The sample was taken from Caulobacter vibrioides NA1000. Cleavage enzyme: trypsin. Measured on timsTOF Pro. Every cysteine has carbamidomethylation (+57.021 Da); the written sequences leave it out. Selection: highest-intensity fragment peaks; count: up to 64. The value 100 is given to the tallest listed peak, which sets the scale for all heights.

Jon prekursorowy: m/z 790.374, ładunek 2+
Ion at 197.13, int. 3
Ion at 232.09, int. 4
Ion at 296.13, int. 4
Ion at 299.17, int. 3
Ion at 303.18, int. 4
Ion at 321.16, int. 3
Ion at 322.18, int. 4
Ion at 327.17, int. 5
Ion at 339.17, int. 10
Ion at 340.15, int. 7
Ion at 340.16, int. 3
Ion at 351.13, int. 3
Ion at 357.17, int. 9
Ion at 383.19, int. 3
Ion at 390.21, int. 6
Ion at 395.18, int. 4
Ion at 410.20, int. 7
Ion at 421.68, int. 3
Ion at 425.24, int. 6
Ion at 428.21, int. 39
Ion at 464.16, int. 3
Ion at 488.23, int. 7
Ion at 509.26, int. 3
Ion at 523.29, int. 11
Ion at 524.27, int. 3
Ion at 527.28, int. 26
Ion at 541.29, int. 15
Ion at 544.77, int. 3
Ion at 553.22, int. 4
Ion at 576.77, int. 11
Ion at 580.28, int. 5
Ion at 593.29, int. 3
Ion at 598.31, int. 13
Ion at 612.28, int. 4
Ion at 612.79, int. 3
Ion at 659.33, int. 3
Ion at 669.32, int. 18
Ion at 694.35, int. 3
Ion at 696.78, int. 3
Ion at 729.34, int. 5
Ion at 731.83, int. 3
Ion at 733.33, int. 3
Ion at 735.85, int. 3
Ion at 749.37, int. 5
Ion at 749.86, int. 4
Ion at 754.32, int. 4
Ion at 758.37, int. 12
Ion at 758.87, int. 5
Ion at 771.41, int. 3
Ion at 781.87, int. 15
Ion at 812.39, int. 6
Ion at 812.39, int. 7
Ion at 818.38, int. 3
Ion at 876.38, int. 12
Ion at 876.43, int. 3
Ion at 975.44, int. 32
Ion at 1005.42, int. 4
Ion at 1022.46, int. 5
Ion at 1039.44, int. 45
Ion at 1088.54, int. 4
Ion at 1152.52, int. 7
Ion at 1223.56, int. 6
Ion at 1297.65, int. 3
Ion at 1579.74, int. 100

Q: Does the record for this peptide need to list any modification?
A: Yes. Mods: oxidation on M7.

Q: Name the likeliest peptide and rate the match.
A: EINAIYM[Oxidation]MAHSGAR
Estimated probability: 0.95
Alternatives: EINAIYMM[Oxidation]AHSGAR (confidence 0.05)

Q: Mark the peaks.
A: y9+ 1039.44, b4+ 428.21, y9-CH4SO+ 975.44, y5+ 527.28, y12++ 669.32, b5+ 541.29, parent-NH3++ 781.87, y6+ 598.31, parent-CH4SO++ 758.37, y8+ 876.38, y10++ 576.77, b5-H2O+ 523.29, b3-H2O+ 339.17, b3+ 357.17, y10+ 1152.52, b3-NH3+ 340.15, b4-H2O+ 410.20, y11+ 1223.56, y4+ 390.21, y8-CH4SO+ 812.39, y7+ 729.34, y6-H2O+ 580.28, y3+ 303.18, y11++ 612.28, int AHS 296.13, y5-H2O+ 509.26, int INA 299.17, y10-CH4SO++ 544.77, b5-NH3+ 524.27